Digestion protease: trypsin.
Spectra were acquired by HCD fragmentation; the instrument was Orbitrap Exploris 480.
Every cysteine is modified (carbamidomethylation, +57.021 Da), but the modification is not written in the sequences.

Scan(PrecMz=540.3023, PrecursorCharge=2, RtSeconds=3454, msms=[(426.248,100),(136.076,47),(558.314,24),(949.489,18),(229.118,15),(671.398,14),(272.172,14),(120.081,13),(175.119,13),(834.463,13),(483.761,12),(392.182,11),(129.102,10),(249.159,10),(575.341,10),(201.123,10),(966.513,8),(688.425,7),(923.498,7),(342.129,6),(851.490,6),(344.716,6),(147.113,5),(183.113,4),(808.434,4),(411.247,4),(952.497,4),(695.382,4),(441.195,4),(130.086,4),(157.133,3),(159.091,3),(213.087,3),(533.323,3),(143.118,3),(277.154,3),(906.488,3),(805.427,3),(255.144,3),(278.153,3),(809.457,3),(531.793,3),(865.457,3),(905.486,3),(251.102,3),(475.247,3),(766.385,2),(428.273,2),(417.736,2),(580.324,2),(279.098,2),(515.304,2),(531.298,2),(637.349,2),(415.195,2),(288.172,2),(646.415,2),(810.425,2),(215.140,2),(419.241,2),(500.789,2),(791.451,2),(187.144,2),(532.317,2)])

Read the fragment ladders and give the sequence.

Taking the precursor at m/z 540.3023 with its charge of 2+, we get a neutral mass of 1078.590 Da.

Starting from water plus a proton (19.018), the y series reads from the C-terminus:
y1 175.119: +156.101 = R
y2 272.172: +97.053 = P
y3 428.273: +156.101 = R
y4 575.341: +147.068 = F
y5 688.425: +113.084 = L/I
y6 851.490: +163.065 = Y
y7 966.513: +115.023 = D
Mass difference, last y ion to MH+: 113.08 = L/I

b series, N-terminal end first, starting from the mass of a proton (1.007):
b2 229.118: +228.111 = a gap (could be D + L/I, or E + V, or M + P, in either order)
b3 392.182: +163.064 = Y
b(n) 808.434: +416.252 = an unread stretch
b(n) 905.486: +97.052 = P
(MH+ - H2O) less the final b ion: 156.10 = R

The peptide LDYLFRPR is the match, with a theoretical mass of 1078.592 Da. Note that the steps do not separate L from I.

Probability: 99%
Assigned peaks:
immonium F 120.08
immonium Y 136.08
y1 175.12
a2 201.12
b2 229.12
int(YL-CO) 249.16
int(DY-CO) 251.10
y2-NH3 255.14
y2 272.17
int(YL) 277.15
int(DY) 279.10
y4++ 288.17
y5++ 344.72
b3 392.18
y3-NH3 411.25
y6-NH3++ 417.74
y6++ 426.25
y3 428.27
y7-NH3++ 475.25
y7++ 483.76
precursor-H2O++ 531.30
precursor-NH3++ 531.79
y4-NH3 558.31
y4 575.34
int(YLFR) 580.32
y5-NH3 671.40
y5 688.43
b6 808.43
y6-NH3 834.46
y6 851.49
b7 905.49
y7-NH3 949.49
y7 966.51